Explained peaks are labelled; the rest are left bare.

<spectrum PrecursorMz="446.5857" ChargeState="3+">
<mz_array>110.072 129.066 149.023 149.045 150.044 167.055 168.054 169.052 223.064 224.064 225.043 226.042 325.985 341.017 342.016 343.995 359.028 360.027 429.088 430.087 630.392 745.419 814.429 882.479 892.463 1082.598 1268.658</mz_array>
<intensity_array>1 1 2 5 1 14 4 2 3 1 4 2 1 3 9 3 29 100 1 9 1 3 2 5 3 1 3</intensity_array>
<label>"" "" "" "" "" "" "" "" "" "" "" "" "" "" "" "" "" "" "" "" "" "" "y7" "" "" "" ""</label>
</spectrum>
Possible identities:
  NKPLAPDVNLEK - 60%

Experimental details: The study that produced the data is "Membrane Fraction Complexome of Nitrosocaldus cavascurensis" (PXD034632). Organism of origin: Candidatus Nitrosocaldus cavascurensis. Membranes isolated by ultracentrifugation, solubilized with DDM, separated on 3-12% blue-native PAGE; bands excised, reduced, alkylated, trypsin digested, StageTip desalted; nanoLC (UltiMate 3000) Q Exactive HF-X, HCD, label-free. The sample: material: cell membrane fraction; medium: freshwater medium with 1 mM ammonium chloride and 1 mM pyruvate; setting: bioreactor batch culture at 68 °C, pH 7.0; extract: n-dodecyl-beta-D-maltoside solubilized membrane proteins, blue-native PAGE gel bands. Enzymatic digestion was performed using trypsin. Fragments with a clear isotope pattern were recalculated as singly charged ions.